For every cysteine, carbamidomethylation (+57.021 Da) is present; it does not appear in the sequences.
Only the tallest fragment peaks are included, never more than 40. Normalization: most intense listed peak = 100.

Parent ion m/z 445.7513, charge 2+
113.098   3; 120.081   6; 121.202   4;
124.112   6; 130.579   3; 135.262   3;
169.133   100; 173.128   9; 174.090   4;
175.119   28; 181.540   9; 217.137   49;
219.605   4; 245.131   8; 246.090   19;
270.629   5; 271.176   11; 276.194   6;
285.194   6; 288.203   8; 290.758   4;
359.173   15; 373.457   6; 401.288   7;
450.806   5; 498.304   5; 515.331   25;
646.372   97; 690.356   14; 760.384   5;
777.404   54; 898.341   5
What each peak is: 175.12 y1+ +R | 288.20 y2+ +L | 401.29 y3+ +L | 515.33 y4+ +N | 646.37 y5+ +M | 777.40 y6+ +M | 245.13 b2+ +LM | 271.18 y2-NH3+ | 498.30 y4-NH3+ | 760.38 y6-NH3+ | 217.14 a2+ | 246.09 internal-MN | 359.17 internal-MNL
Top candidate: LMMNLLR
P(correct): 0.99
Modified residues: none; Chemical formula: C38H71N11O9S2; Intensity explained: 62%; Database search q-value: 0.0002; Precursor neutral mass: 889.488 Da; Order not fixed by the main ion series: none

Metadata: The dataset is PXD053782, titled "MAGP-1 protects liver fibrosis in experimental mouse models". Sampled organism(s): Mus musculus. The sample: material: liver extracellular matrix scaffold; genotype: wild type (Mfap2+/+ littermate); treatment: carbon tetrachloride (CCl4) injection; time: 8 weeks of CCl4; extract: decellularized insoluble matrix, in-solution digest. Cleavage enzyme: trypsin. Run on LTQ Orbitrap Elite, fragmented with HCD.